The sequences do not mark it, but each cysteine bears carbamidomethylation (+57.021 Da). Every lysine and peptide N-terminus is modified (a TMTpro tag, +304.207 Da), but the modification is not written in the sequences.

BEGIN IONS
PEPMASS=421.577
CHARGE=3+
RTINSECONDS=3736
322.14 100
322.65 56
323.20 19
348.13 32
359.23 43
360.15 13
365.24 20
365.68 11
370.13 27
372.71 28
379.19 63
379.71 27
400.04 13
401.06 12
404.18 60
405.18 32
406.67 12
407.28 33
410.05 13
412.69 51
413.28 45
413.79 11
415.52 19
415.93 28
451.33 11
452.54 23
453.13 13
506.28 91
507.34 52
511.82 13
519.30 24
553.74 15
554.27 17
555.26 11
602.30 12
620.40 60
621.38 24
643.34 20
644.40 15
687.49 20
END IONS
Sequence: DVTHFLAR, near certain
Theoretical neutral mass: 1261.7104 Da; Intensity explained: 40%; Bond coverage: 4 of 7; Protein match: Putative membrane protein (KY5_3184c, A0A291Q999); Observed mass: 1261.709 Da; Order not shown by the fragments: D1-V2, L6-R8
Fragment assignments:
mz,ion
322.14,y5²⁺
506.28,y4
379.19,b4²⁺
620.40,b3
359.23,y3
372.71,y6²⁺
519.30,b2
621.38,b3 isotope
643.34,y5
360.15,y3 isotope
602.30,b3-H2O

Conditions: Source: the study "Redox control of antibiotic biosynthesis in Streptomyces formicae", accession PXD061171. The sample is from Streptomyces formicae. The sample: material: whole-cell biomass; medium: SFM agar; time: 5 days growth. Peptides were generated by digestion with trypsin. For these measurements the instrument was Orbitrap Eclipse and fragmentation was done by CID. MS2 resolution: low (0.5 m/z tolerance).